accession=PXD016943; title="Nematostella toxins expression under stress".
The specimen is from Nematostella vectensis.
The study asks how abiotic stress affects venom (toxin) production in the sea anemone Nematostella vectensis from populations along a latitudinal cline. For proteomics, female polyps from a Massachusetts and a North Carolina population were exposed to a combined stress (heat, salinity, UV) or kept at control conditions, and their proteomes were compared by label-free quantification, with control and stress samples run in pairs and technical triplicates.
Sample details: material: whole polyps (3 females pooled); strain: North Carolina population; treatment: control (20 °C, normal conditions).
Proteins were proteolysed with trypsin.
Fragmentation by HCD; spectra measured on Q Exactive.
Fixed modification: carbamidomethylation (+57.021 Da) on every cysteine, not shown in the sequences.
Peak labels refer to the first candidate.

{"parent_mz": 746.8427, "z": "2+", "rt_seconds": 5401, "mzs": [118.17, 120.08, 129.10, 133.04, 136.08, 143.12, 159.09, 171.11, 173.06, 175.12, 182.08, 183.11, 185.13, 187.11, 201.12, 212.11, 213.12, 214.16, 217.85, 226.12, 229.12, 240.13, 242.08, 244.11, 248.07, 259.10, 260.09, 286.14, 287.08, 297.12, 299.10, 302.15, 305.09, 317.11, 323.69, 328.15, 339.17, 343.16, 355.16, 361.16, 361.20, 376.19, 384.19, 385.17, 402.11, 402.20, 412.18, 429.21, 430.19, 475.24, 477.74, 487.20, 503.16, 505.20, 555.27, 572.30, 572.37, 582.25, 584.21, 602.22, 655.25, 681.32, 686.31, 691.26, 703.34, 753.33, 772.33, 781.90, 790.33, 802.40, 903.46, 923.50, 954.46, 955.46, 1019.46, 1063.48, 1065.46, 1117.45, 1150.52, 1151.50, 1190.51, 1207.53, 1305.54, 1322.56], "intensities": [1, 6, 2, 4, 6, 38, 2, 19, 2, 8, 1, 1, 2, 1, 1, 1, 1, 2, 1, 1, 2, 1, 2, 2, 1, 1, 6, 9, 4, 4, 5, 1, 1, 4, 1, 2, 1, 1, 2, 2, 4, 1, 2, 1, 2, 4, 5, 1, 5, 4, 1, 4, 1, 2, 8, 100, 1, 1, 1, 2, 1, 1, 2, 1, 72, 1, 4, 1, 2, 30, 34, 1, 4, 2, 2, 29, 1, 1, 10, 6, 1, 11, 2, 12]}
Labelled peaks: 175.12: y1 +R | 361.20: y2 +W | 475.24: y3 +N | 572.30: y4 +P | 703.34: y5 +M | 802.40: y6 +V | 903.46: y7 +T | 1063.48: y8 +C | 1150.52: y9 +S | 1207.53: y10 +G | 1322.56: y11 +D | 171.11: b2 +GL | 286.14: b3 +D | 430.19: b5 +GS | 555.27: y4-NH3 | 686.31: y5-NH3 | 1190.51: y10-NH3 | 1305.54: y11-NH3 | 412.18: b5-H2O | 772.33: b8-H2O | 143.12: a2 | 402.20: a5 | 173.06: int DG | 183.11: int TV-H2O | 201.12: int TV | 212.11: int PN | 229.12: int LD | 242.08: int DGS-H2O | 248.07: int SC | 260.09: int DGS | 287.08: int GSC-H2O | 305.09: int GSC | 361.16: int CTV | 133.04: immonium C(cam) | 159.09: immonium W
Candidate: GLDGSCTVMPNWR (99%)
Calculated monoisotopic mass: 1491.6599 Da
Intensity explained: 82%
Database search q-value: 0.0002